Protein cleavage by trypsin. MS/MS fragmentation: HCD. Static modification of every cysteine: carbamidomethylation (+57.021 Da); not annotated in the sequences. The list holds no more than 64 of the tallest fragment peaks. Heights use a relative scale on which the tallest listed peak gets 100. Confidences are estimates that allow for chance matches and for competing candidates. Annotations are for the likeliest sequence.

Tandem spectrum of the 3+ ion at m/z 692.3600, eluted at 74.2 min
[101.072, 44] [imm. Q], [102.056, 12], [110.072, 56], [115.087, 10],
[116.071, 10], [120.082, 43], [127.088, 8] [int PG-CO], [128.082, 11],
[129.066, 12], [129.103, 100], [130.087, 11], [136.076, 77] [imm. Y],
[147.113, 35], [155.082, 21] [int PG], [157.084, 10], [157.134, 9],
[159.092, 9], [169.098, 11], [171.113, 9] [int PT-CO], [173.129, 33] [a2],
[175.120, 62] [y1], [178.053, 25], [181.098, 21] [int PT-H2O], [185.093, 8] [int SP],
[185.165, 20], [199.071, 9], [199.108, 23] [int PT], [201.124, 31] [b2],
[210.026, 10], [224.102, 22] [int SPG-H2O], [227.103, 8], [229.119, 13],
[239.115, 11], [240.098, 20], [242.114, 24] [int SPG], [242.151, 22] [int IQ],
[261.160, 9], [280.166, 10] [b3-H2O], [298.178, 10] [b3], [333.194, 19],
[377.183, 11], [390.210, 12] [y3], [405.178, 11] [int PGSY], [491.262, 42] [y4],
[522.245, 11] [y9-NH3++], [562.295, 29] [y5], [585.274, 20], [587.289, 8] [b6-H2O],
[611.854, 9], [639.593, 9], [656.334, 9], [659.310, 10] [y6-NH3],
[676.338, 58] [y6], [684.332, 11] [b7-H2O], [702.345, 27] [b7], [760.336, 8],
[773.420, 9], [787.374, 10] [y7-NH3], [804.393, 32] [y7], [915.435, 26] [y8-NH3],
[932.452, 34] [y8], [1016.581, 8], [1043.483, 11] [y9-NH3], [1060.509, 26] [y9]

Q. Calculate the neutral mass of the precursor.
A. Neutral mass = 3 × (m/z − 1.00728) = 2074.058 Da.

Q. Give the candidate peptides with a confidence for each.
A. LSPGSYPTVIQQQNATSQR - probable, 90%

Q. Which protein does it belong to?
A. Nuclear factor of activated T-cells, cytoplasmic 2 (NFATC2, Q13469), residues 855 to 873.

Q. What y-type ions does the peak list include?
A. y1, y3, y4, y5, y6, y7, y8 and y9.

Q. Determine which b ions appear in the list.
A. b2, b3 and b7.

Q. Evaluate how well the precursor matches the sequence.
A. Computed m/z 692.3554, giving +6.7 ppm error.